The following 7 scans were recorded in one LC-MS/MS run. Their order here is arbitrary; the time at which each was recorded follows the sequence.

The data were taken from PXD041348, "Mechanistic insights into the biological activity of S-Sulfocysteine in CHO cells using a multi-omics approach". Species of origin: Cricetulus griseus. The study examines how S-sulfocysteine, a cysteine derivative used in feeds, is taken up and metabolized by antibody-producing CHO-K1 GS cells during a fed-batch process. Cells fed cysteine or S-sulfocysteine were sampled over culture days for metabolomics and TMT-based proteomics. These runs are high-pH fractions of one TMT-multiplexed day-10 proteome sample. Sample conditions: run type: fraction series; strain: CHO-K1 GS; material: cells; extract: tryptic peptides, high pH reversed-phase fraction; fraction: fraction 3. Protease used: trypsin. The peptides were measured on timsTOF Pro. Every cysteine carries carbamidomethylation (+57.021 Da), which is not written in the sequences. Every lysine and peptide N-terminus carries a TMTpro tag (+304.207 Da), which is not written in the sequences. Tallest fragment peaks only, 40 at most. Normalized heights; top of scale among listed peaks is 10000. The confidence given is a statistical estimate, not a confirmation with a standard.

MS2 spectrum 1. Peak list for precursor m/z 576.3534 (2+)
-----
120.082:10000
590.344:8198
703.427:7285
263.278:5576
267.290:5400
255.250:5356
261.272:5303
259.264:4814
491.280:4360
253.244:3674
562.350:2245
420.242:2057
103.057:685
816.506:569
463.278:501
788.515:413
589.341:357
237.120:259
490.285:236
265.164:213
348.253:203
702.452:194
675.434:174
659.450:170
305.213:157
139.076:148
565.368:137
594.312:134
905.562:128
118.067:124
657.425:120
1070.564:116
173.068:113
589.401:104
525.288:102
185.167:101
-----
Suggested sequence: DAVLLVFA
Assignment confidence: probable, 95%
Matched peaks:
-----
120.082:10000 <imm(F)>
590.344:8198 <b3>
703.427:7285 <b4>
263.278:5576 <n/a>
267.290:5400 <n/a>
255.250:5356 <n/a>
261.272:5303 <n/a>
259.264:4814 <n/a>
491.280:4360 <b2>
253.244:3674 <n/a>
562.350:2245 <y5>
420.242:2057 <b1>
103.057:685 <n/a>
816.506:569 <b5>
463.278:501 <a2>
788.515:413 <a5>
589.341:357 <n/a>
237.120:259 <y2>
490.285:236 <n/a>
265.164:213 <n/a>
348.253:203 <n/a>
702.452:194 <n/a>
675.434:174 <a4>
659.450:170 <n/a>
305.213:157 <tag ion>
139.076:148 <n/a>
565.368:137 <n/a>
594.312:134 <n/a>
905.562:128 <n/a>
118.067:124 <n/a>
657.425:120 <n/a>
1070.564:116 <n/a>
173.068:113 <n/a>
589.401:104 <n/a>
525.288:102 <n/a>
185.167:101 <n/a>
-----
tR = 169.2 min

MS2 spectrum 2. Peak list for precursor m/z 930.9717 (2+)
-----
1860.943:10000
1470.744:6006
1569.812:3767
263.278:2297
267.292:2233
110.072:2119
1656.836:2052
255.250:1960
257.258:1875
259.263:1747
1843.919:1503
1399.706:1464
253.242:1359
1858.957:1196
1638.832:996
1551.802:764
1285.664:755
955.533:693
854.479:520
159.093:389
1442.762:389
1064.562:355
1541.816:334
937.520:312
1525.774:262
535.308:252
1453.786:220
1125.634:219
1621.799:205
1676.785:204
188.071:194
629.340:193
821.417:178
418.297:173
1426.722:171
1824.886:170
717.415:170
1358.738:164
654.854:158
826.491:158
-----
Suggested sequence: INNAHTIGCNAVSW
Assignment confidence: secure, 99%
Matched peaks:
-----
1860.943:10000 <prec>
1470.744:6006 <b11>
1569.812:3767 <b12>
263.278:2297 <n/a>
267.292:2233 <n/a>
110.072:2119 <imm(H)>
1656.836:2052 <b13>
255.250:1960 <n/a>
257.258:1875 <n/a>
259.263:1747 <n/a>
1843.919:1503 <n/a>
1399.706:1464 <b10>
253.242:1359 <n/a>
1858.957:1196 <n/a>
1638.832:996 <b13-H2O>
1551.802:764 <b12-H2O>
1285.664:755 <b9>
955.533:693 <b6>
854.479:520 <b5>
159.093:389 <imm(W)>
1442.762:389 <n/a>
1064.562:355 <n/a>
1541.816:334 <a12>
937.520:312 <b6-H2O>
1525.774:262 <n/a>
535.308:252 <n/a>
1453.786:220 <n/a>
1125.634:219 <b8>
1621.799:205 <n/a>
1676.785:204 <n/a>
188.071:194 <n/a>
629.340:193 <n/a>
821.417:178 <n/a>
418.297:173 <b1>
1426.722:171 <n/a>
1824.886:170 <n/a>
717.415:170 <b4>
1358.738:164 <n/a>
654.854:158 <n/a>
826.491:158 <n/a>
-----
tR = 100.7 min

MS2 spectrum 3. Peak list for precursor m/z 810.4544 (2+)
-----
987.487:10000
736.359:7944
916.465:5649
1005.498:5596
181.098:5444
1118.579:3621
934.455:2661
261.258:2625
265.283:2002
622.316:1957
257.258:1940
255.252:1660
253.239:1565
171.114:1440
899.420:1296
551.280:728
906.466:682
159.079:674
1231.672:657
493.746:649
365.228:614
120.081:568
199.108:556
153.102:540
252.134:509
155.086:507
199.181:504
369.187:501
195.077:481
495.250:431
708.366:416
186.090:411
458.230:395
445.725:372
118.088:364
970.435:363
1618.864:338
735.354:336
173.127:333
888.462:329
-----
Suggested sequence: DMANPTALLLSAV
Assignment confidence: secure, 99%
Matched peaks:
-----
987.487:10000 <b7-H2O>
736.359:7944 <b4>
916.465:5649 <n/a>
1005.498:5596 <b7>
181.098:5444 <internal PT-H2O>
1118.579:3621 <b8>
934.455:2661 <b6>
261.258:2625 <n/a>
265.283:2002 <n/a>
622.316:1957 <b3>
257.258:1940 <n/a>
255.252:1660 <n/a>
253.239:1565 <n/a>
171.114:1440 <y2-H2O>
899.420:1296 <n/a>
551.280:728 <b2>
906.466:682 <a6>
159.079:674 <n/a>
1231.672:657 <b9>
493.746:649 <n/a>
365.228:614 <n/a>
120.081:568 <n/a>
199.108:556 <internal PT>
153.102:540 <n/a>
252.134:509 <n/a>
155.086:507 <n/a>
199.181:504 <n/a>
369.187:501 <n/a>
195.077:481 <n/a>
495.250:431 <n/a>
708.366:416 <a4>
186.090:411 <n/a>
458.230:395 <n/a>
445.725:372 <n/a>
118.088:364 <y1>
970.435:363 <n/a>
1618.864:338 <n/a>
735.354:336 <n/a>
173.127:333 <n/a>
888.462:329 <n/a>
-----
tR = 172.4 min

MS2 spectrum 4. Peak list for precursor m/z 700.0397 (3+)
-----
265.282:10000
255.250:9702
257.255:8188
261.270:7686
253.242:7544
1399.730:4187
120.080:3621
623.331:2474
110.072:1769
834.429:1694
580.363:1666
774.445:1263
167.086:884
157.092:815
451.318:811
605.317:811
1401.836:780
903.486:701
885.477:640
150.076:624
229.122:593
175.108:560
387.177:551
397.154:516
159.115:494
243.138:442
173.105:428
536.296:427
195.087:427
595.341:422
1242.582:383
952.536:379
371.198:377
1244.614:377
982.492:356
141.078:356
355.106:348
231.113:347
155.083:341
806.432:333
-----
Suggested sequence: GSSSPNFTLEGHEK
Assignment confidence: secure, 99%
Matched peaks:
-----
265.282:10000 <n/a>
255.250:9702 <n/a>
257.255:8188 <n/a>
261.270:7686 <n/a>
253.242:7544 <n/a>
1399.730:4187 <n/a>
120.080:3621 <imm(F)>
623.331:2474 <b4>
110.072:1769 <imm(H)>
834.429:1694 <b6>
580.363:1666 <y2>
774.445:1263 <y4>
167.086:884 <n/a>
157.092:815 <n/a>
451.318:811 <y1>
605.317:811 <b4-H2O>
1401.836:780 <n/a>
903.486:701 <y5>
885.477:640 <y5-H2O>
150.076:624 <n/a>
229.122:593 <n/a>
175.108:560 <n/a>
387.177:551 <n/a>
397.154:516 <n/a>
159.115:494 <n/a>
243.138:442 <n/a>
173.105:428 <n/a>
536.296:427 <b3>
195.087:427 <n/a>
595.341:422 <a4>
1242.582:383 <n/a>
952.536:379 <n/a>
371.198:377 <n/a>
1244.614:377 <n/a>
982.492:356 <n/a>
141.078:356 <n/a>
355.106:348 <n/a>
231.113:347 <n/a>
155.083:341 <n/a>
806.432:333 <a6>
-----
tR = 75.2 min

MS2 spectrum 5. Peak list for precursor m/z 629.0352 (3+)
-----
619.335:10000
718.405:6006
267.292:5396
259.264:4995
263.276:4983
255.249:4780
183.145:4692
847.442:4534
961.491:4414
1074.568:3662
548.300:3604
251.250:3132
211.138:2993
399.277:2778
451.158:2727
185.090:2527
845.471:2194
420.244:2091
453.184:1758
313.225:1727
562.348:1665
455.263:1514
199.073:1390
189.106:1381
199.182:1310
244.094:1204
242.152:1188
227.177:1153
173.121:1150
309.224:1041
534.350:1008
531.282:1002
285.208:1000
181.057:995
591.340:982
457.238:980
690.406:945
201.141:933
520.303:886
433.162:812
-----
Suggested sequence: DQAVENILLSPLVVA
Assignment confidence: secure, 99%
Matched peaks:
-----
619.335:10000 <b3>
718.405:6006 <b4>
267.292:5396 <n/a>
259.264:4995 <n/a>
263.276:4983 <n/a>
255.249:4780 <n/a>
183.145:4692 <n/a>
847.442:4534 <b5>
961.491:4414 <b6>
1074.568:3662 <b7>
548.300:3604 <b2>
251.250:3132 <n/a>
211.138:2993 <n/a>
399.277:2778 <n/a>
451.158:2727 <n/a>
185.090:2527 <n/a>
845.471:2194 <n/a>
420.244:2091 <b1>
453.184:1758 <n/a>
313.225:1727 <n/a>
562.348:1665 <n/a>
455.263:1514 <n/a>
199.073:1390 <n/a>
189.106:1381 <n/a>
199.182:1310 <n/a>
244.094:1204 <n/a>
242.152:1188 <n/a>
227.177:1153 <n/a>
173.121:1150 <n/a>
309.224:1041 <n/a>
534.350:1008 <n/a>
531.282:1002 <b2-NH3>
285.208:1000 <n/a>
181.057:995 <n/a>
591.340:982 <a3>
457.238:980 <n/a>
690.406:945 <a4>
201.141:933 <n/a>
520.303:886 <a2>
433.162:812 <n/a>
-----
tR = 173.3 min

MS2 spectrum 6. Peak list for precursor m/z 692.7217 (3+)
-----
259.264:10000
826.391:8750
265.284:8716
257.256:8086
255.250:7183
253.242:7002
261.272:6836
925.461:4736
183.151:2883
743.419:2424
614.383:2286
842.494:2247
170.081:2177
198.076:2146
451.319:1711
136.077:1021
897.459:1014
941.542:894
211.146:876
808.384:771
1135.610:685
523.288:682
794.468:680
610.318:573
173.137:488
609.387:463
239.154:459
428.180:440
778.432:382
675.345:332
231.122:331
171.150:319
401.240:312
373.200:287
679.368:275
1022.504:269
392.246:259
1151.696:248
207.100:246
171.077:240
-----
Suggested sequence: SMSTDVPLVVEYK
Assignment confidence: secure, 99%
Matched peaks:
-----
259.264:10000 <n/a>
826.391:8750 <b5>
265.284:8716 <n/a>
257.256:8086 <n/a>
255.250:7183 <n/a>
253.242:7002 <n/a>
261.272:6836 <n/a>
925.461:4736 <b6>
183.151:2883 <n/a>
743.419:2424 <y3>
614.383:2286 <y2>
842.494:2247 <y4>
170.081:2177 <n/a>
198.076:2146 <n/a>
451.319:1711 <y1>
136.077:1021 <imm(Y)>
897.459:1014 <n/a>
941.542:894 <n/a>
211.146:876 <n/a>
808.384:771 <b5-H2O>
1135.610:685 <n/a>
523.288:682 <b2>
794.468:680 <n/a>
610.318:573 <b3>
173.137:488 <n/a>
609.387:463 <n/a>
239.154:459 <n/a>
428.180:440 <n/a>
778.432:382 <n/a>
675.345:332 <n/a>
231.122:331 <n/a>
171.150:319 <n/a>
401.240:312 <n/a>
373.200:287 <n/a>
679.368:275 <n/a>
1022.504:269 <b7>
392.246:259 <b1>
1151.696:248 <y7>
207.100:246 <n/a>
171.077:240 <n/a>
-----
tR = 127.9 min

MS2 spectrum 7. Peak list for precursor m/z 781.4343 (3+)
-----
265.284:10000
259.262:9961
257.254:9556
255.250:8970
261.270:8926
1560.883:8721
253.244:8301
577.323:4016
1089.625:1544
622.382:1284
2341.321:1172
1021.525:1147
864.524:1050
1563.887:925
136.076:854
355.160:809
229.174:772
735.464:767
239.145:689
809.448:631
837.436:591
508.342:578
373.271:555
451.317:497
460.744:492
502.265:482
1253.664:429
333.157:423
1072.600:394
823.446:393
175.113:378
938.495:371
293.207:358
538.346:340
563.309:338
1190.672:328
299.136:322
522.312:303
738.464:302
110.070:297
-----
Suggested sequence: GTNPYTTITPQEINGK
Assignment confidence: secure, 99%
Matched peaks:
-----
265.284:10000 <n/a>
259.262:9961 <n/a>
257.254:9556 <n/a>
255.250:8970 <n/a>
261.270:8926 <n/a>
1560.883:8721 <n/a>
253.244:8301 <n/a>
577.323:4016 <b3>
1089.625:1544 <y7>
622.382:1284 <y3>
2341.321:1172 <n/a>
1021.525:1147 <b7-H2O>
864.524:1050 <y5>
1563.887:925 <n/a>
136.076:854 <imm(Y)>
355.160:809 <n/a>
229.174:772 <n/a>
735.464:767 <y4>
239.145:689 <n/a>
809.448:631 <a5>
837.436:591 <b5>
508.342:578 <y2>
373.271:555 <n/a>
451.317:497 <y1>
460.744:492 <n/a>
502.265:482 <n/a>
1253.664:429 <b9>
333.157:423 <n/a>
1072.600:394 <y7-NH3>
823.446:393 <n/a>
175.113:378 <n/a>
938.495:371 <b6>
293.207:358 <n/a>
538.346:340 <n/a>
563.309:338 <n/a>
1190.672:328 <y8>
299.136:322 <n/a>
522.312:303 <n/a>
738.464:302 <n/a>
110.070:297 <n/a>
-----
tR = 102.9 min